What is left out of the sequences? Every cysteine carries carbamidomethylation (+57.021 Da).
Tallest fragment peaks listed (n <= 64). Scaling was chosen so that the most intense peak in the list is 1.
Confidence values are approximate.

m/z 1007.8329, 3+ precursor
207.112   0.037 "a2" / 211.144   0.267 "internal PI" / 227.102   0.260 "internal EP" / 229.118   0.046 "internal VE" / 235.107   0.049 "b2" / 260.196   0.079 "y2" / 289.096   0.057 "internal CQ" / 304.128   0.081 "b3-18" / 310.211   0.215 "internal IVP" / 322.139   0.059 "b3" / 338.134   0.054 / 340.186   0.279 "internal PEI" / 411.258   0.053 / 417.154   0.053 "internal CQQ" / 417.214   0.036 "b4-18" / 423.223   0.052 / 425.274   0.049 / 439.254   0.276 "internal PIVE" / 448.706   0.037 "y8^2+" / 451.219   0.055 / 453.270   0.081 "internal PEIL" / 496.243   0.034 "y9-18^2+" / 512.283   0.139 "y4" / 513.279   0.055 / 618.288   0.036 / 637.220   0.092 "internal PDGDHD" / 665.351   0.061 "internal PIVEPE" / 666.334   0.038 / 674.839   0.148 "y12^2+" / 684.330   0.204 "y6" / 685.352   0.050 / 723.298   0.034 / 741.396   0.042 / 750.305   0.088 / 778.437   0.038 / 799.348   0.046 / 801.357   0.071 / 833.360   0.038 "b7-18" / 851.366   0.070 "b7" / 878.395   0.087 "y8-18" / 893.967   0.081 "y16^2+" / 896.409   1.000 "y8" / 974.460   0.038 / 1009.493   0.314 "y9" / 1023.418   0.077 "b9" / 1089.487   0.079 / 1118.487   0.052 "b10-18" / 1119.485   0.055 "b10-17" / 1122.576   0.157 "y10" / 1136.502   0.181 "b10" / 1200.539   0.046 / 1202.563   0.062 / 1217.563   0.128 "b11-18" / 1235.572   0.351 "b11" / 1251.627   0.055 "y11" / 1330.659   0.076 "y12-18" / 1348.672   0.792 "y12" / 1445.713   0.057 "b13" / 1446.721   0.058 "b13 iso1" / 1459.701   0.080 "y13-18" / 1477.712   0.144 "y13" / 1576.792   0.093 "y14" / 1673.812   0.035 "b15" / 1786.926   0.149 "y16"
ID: YASICQQN(+0.98)GIVPIVEPEILPDGDHDLK [95%]
Elemental formula: C133H209N33O45S; Calculated mass: 3020.4801 Da; Intensity explained: 87%; Backbone bonds with an ion: 16 of 26; Precursor neutral mass: 3020.477 Da

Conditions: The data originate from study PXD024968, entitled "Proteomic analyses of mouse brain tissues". Biological source: Mus musculus. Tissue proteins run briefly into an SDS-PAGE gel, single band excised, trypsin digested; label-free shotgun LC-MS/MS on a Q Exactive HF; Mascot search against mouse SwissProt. enzyme=trypsin. Fragmentation by HCD; spectra measured on Q Exactive HF.